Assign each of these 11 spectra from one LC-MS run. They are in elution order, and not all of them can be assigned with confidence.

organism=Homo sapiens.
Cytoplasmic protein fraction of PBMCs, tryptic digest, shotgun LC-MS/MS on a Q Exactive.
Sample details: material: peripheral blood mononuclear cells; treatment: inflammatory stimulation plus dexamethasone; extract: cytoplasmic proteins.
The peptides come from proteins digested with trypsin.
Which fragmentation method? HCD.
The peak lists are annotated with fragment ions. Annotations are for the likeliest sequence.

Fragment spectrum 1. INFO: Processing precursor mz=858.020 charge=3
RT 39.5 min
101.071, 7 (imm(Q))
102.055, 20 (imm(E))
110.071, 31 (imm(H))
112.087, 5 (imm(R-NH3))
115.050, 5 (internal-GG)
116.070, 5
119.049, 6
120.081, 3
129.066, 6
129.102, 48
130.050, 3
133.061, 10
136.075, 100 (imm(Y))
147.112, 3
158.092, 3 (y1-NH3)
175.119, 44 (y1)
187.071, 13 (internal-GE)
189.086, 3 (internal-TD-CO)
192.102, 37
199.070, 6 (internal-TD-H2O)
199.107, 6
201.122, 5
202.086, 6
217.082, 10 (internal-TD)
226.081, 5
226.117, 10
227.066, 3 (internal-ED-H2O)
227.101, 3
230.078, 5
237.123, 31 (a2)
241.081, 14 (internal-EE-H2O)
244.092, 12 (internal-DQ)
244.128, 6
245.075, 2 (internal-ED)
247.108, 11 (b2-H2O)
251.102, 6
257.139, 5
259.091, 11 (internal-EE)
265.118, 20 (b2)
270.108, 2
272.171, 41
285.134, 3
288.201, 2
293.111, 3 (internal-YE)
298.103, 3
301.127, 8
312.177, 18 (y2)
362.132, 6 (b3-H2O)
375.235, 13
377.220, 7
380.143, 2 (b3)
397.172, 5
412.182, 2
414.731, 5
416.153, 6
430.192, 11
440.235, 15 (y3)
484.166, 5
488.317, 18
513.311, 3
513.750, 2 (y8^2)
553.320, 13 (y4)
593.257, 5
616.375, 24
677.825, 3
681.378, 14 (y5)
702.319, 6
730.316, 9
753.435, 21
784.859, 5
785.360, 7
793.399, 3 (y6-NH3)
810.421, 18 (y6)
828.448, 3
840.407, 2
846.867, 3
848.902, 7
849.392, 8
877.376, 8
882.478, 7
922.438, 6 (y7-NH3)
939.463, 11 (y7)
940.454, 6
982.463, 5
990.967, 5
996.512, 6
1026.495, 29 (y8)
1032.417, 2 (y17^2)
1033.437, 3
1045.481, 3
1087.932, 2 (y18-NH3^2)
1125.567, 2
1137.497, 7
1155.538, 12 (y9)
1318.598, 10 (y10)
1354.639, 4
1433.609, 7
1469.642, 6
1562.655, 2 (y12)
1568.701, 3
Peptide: YTDQGGEEEEDYESEEQLQHR via the M+1 peak
Assignment confidence: 0.90
Also possible: none in contention
Modified residues: none

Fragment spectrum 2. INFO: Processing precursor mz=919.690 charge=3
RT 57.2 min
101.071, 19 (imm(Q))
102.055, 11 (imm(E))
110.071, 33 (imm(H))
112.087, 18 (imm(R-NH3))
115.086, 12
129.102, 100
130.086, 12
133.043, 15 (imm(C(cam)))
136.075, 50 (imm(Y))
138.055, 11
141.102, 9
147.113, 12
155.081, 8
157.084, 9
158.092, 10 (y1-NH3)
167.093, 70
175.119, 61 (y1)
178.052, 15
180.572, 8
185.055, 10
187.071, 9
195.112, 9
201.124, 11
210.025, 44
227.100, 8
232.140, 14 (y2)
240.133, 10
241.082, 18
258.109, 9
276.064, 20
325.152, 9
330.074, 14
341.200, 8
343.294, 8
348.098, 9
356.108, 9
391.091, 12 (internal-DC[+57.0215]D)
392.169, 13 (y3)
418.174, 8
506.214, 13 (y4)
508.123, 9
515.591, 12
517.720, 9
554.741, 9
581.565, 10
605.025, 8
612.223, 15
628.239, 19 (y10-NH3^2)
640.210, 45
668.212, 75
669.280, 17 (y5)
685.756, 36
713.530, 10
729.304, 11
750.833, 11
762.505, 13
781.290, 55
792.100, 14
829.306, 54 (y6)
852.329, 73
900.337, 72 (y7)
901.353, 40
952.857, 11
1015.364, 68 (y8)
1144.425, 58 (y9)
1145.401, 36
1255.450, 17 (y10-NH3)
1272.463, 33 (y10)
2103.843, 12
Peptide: [+42.0106]-C[+57.0215]GESGHLAKDC[+57.0215]DLQEDAC[+57.0215]YNC[+57.0215]GR
Assignment confidence: 0.85
Also possible: C[+57.0215]GESGHLAK[+42.0106]DC[+57.0215]DLQEDAC[+57.0215]YNC[+57.0215]GR 0.05
Modified residues: acetylation on the N-terminus, carbamidomethylation on C1, carbamidomethylation on C11, carbamidomethylation on C18 and carbamidomethylation on C21

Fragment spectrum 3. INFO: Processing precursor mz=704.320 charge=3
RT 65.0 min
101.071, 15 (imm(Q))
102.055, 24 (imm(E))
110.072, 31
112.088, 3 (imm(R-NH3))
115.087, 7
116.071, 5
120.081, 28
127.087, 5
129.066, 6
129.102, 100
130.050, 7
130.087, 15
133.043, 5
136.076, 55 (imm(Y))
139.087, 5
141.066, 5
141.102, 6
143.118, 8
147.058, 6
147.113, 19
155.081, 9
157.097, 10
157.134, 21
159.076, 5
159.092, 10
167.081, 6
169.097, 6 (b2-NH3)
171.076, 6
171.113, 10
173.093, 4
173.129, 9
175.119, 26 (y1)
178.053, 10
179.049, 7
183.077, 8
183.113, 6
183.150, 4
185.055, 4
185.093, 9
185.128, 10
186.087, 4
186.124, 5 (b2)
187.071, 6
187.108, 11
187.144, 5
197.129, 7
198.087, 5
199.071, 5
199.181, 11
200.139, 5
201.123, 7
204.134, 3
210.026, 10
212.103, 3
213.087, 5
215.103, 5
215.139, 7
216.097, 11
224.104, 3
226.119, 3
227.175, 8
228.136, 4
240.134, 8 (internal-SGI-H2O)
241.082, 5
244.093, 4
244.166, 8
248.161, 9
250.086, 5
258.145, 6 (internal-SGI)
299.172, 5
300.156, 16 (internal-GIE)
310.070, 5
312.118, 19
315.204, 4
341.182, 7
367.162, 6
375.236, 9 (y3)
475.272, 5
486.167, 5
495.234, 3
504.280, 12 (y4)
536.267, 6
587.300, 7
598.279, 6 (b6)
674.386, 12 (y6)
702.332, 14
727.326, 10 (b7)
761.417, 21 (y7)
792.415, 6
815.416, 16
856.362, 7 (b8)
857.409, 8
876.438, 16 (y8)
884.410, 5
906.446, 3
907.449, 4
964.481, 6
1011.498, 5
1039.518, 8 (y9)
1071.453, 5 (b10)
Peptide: KGPDEAEESQYDSGIESLR via the M+1 peak
Assignment confidence: 0.50
Also possible: KGPDEAEESQ[+0.9840]YDSGIESLR 0.40

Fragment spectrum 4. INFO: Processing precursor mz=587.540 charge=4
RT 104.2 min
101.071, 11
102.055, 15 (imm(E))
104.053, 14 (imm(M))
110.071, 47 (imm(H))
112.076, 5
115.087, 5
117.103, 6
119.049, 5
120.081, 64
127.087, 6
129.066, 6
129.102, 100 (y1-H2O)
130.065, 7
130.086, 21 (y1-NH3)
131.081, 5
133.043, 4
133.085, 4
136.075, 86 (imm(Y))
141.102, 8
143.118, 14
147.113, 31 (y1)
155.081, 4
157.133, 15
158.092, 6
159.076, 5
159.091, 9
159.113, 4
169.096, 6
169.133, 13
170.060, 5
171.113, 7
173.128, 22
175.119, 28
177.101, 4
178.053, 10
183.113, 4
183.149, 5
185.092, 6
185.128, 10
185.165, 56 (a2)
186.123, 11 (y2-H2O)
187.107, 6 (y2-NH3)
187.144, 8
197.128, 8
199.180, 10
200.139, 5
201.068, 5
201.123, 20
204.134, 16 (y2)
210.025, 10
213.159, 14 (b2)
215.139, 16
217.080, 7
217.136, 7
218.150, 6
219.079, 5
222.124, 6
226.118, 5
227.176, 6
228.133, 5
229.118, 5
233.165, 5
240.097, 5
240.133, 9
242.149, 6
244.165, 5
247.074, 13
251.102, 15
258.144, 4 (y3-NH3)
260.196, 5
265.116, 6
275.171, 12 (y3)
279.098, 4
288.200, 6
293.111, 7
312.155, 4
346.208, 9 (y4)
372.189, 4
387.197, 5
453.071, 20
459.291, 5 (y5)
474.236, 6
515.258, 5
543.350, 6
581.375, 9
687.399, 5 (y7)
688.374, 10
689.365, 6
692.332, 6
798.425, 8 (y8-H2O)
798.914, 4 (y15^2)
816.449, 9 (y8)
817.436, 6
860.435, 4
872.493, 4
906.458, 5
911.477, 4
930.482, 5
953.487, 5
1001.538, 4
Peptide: VIMDYESLEKAN[+0.9840]HEEVLAAGK
Assignment confidence: 0.95
Also possible: none in contention
Modified residues: deamidation on N12

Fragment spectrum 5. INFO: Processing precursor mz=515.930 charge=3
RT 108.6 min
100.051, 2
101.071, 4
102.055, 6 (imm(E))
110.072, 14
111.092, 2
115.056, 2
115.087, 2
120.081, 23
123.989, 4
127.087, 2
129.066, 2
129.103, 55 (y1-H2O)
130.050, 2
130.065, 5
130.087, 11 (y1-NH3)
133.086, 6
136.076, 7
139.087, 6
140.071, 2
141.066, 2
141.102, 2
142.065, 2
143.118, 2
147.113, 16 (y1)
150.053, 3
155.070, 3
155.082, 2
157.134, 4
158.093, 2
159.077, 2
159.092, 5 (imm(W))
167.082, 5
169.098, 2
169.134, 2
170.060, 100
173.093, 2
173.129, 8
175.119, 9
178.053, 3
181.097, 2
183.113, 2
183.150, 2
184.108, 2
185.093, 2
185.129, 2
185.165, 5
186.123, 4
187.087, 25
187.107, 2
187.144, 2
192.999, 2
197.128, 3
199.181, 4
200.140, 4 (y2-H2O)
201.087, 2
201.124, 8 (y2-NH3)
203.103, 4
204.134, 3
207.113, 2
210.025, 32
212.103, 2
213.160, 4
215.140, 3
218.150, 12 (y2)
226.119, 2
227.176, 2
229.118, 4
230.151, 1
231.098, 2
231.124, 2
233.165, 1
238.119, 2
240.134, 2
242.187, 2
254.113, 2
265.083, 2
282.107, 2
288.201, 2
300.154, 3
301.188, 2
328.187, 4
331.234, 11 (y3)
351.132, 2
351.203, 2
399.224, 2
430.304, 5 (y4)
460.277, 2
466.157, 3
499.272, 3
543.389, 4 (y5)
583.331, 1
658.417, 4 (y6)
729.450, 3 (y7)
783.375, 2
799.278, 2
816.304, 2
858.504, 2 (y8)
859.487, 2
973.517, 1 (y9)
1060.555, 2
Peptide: [+42.0106]-WKDTDEADLVLAK
Assignment confidence: 0.85
Also possible: none in contention
Modified residues: acetylation on the N-terminus

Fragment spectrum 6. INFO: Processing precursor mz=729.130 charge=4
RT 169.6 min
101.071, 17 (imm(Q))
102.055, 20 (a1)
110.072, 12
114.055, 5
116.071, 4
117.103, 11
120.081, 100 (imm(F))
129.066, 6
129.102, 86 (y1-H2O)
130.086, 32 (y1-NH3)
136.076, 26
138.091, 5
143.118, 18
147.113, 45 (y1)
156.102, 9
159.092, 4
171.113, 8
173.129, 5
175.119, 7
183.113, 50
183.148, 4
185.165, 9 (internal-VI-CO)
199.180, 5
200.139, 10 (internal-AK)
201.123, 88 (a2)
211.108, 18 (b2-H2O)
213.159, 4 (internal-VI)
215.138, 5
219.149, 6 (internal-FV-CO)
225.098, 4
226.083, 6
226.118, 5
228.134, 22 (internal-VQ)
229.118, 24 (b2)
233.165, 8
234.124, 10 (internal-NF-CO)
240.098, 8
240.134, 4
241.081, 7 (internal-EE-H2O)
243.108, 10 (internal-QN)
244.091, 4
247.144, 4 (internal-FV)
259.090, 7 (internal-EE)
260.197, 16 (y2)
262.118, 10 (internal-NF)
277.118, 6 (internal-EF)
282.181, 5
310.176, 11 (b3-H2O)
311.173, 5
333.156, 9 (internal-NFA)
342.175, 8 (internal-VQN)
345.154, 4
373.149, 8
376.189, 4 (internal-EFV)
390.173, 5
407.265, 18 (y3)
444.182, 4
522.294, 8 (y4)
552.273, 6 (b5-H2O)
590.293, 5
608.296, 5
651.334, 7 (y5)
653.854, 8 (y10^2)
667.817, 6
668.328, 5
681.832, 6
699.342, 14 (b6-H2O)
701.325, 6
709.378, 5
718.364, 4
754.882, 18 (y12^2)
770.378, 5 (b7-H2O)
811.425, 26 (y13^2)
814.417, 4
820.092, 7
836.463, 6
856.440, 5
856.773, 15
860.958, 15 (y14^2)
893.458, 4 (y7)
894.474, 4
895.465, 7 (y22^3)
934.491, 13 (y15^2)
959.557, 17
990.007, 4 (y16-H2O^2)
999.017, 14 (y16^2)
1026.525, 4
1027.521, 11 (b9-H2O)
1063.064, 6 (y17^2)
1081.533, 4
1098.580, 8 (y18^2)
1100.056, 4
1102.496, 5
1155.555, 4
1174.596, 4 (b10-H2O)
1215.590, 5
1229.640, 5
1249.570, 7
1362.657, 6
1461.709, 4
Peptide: EVVQNFAKEFVISDRKELEEDFIK via the M+1 peak
Assignment confidence: 0.90
Also possible: none in contention
Modified residues: none

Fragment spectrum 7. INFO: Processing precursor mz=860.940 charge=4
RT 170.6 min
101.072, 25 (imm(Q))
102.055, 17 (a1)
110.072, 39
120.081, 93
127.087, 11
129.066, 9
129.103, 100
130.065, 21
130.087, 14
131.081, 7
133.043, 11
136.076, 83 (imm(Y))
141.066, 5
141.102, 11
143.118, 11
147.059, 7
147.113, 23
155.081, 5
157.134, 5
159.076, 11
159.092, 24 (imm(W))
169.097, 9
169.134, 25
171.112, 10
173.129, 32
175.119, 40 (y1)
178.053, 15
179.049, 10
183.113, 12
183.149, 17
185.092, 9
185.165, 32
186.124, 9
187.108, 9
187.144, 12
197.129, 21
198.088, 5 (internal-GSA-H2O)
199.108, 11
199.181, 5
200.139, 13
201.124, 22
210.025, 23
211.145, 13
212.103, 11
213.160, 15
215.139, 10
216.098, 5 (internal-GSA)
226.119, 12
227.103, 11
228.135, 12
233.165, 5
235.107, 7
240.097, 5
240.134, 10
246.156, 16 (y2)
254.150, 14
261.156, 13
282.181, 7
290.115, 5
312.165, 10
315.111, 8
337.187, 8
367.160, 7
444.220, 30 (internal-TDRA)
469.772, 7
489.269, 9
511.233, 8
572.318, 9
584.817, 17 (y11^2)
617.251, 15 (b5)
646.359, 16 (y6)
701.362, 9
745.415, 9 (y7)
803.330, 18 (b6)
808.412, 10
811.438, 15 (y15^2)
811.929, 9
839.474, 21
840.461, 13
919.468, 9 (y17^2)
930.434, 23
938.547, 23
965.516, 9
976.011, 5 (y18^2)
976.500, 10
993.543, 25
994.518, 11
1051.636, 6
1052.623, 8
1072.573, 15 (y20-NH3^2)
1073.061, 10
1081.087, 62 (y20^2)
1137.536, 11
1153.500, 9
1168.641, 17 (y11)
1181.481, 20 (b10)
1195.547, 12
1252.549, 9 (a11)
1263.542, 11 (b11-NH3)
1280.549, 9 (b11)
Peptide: ERSEDWYGSAVPLLTDRAPEPPTQVGTLEAR
Assignment confidence: 0.90
Also possible: none in contention
Modified residues: none

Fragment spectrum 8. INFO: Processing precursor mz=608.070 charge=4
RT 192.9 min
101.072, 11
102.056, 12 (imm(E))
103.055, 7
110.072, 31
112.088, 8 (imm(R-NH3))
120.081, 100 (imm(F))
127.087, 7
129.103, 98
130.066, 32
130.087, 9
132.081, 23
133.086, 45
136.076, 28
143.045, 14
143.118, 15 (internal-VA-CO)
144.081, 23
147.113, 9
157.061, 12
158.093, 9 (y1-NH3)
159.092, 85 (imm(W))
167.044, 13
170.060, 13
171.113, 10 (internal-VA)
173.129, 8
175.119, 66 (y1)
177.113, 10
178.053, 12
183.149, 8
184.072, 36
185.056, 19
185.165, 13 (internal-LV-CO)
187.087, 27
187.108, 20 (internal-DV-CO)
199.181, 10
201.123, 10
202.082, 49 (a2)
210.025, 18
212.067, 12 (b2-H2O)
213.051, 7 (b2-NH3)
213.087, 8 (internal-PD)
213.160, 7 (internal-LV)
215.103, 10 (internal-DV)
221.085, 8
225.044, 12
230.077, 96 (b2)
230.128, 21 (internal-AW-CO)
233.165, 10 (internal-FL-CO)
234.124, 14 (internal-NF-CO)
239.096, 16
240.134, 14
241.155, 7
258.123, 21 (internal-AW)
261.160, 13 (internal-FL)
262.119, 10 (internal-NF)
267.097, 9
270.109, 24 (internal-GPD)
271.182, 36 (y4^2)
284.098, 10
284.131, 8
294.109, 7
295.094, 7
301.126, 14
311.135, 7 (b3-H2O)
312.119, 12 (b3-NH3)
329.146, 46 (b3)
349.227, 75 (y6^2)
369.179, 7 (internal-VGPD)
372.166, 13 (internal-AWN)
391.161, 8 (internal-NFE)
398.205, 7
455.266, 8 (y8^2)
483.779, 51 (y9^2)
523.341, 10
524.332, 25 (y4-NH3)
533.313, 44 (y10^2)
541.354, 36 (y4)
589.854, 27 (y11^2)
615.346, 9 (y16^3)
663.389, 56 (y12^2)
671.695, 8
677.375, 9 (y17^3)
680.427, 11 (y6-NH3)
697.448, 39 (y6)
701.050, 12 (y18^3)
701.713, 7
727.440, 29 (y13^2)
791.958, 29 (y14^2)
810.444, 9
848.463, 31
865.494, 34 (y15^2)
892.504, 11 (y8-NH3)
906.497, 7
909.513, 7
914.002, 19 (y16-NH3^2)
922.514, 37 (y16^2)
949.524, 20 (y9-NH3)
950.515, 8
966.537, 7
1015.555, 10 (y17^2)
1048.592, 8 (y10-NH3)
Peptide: NDVAWNFEKFLVGPDGVPLRR
Assignment confidence: 0.90
Also possible: none in contention
Modified residues: none

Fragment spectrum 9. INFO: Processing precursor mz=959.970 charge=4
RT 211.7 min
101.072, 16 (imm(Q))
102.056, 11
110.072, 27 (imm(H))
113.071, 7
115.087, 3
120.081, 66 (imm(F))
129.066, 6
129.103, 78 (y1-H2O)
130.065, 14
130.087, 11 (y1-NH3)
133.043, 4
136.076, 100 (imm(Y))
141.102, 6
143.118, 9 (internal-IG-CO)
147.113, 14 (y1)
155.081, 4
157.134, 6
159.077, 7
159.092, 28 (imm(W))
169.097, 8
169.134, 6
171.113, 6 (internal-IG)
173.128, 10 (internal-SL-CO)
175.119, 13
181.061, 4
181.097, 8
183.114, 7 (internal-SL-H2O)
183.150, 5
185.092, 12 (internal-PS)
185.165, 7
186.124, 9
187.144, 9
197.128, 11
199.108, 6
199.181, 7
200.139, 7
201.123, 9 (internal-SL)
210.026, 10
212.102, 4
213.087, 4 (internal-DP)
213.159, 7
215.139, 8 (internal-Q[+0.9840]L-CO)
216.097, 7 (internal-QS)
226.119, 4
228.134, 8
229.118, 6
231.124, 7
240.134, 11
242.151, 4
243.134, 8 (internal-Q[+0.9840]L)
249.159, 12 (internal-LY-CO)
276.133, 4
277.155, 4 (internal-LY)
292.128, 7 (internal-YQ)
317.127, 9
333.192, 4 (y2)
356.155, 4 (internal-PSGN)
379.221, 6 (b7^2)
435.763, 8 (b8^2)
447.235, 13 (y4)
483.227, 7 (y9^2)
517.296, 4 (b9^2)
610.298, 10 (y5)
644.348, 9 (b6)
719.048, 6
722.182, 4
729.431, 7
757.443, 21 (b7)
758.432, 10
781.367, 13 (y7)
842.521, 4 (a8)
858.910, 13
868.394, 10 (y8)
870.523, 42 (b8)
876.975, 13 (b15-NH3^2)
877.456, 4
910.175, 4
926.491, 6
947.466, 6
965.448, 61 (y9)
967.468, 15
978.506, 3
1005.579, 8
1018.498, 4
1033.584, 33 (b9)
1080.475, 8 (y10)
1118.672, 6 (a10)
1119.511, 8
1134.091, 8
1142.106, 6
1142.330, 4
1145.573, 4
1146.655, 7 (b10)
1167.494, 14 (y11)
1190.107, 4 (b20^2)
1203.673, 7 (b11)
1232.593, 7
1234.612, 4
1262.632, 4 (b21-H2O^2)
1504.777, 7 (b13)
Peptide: RPFGVSLLYIGWDKHYGFQ[+0.9840]LYQSDPSGNYGGWK
Assignment confidence: 0.45
Also possible: RPFGVSLLYIGWDKHYGFQLYQSDPSGNYGGWK via the M+1 peak 0.45; RPFGVSLLYIGWDKHYGFQLYQ[+0.9840]SDPSGNYGGWK 0.10

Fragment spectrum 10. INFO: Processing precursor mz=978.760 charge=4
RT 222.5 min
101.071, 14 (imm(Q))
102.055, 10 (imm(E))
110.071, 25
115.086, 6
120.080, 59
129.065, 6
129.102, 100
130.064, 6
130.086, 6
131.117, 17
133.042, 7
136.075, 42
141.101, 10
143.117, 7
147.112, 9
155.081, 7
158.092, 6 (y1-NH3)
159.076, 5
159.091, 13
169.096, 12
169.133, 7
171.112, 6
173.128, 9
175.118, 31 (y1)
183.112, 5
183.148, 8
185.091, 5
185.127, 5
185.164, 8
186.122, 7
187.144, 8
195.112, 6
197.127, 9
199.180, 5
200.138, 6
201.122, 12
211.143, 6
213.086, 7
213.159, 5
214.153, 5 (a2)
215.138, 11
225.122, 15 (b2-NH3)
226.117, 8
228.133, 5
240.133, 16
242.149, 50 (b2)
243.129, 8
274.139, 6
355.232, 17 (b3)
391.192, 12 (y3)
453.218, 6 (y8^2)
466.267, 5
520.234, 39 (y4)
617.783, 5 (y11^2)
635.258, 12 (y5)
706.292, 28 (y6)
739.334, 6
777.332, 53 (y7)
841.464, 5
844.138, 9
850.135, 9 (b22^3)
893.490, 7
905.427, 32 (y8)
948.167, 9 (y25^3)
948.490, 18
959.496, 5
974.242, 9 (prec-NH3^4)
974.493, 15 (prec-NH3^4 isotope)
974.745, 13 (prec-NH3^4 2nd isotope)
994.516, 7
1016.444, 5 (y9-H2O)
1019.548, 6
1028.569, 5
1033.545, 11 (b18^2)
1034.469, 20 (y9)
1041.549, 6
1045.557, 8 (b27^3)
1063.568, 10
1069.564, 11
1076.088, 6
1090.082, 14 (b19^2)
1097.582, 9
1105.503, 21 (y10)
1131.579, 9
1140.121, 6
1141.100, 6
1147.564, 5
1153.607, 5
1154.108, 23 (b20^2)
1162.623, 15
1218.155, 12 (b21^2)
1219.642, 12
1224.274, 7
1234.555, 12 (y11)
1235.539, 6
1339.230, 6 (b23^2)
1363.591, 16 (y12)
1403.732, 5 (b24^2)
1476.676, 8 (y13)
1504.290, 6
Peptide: IQLVEEELDRAQERLATALQKLEEAEKAADESER via the M+1 peak
Assignment confidence: 0.90
Also possible: none in contention
Modified residues: none

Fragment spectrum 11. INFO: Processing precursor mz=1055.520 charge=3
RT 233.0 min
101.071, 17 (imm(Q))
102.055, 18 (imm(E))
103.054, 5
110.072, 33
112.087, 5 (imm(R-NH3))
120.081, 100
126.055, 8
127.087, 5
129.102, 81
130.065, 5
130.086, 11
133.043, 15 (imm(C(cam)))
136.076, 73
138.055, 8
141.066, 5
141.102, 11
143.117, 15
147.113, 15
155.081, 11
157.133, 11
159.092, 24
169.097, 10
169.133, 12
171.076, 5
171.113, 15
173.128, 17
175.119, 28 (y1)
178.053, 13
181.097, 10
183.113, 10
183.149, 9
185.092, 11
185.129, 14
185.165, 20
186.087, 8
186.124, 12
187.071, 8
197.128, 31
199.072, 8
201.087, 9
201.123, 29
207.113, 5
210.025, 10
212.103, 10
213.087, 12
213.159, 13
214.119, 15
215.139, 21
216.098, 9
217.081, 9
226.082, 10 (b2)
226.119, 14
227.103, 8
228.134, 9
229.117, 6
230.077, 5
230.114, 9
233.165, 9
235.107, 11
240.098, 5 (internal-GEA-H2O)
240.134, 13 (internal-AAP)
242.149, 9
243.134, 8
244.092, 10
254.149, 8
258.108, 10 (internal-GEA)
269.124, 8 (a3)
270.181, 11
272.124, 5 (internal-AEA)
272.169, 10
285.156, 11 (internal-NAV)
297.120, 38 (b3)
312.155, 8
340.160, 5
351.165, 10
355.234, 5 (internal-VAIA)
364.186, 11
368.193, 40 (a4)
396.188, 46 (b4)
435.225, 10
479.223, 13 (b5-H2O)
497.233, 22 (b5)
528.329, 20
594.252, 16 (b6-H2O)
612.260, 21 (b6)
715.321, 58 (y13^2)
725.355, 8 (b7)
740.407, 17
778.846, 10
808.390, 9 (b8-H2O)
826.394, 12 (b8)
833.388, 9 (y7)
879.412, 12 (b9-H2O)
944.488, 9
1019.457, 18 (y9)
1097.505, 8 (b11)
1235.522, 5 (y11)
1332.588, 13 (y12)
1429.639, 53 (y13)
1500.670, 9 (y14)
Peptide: [-17.0265]-QNAVTDLTAEAVNVAIAAPPSEGEANAELC[+57.0215]R
Assignment confidence: 0.90
Also possible: none in contention
Modified residues: cyclisation to pyroglutamate on the N-terminus and carbamidomethylation on C30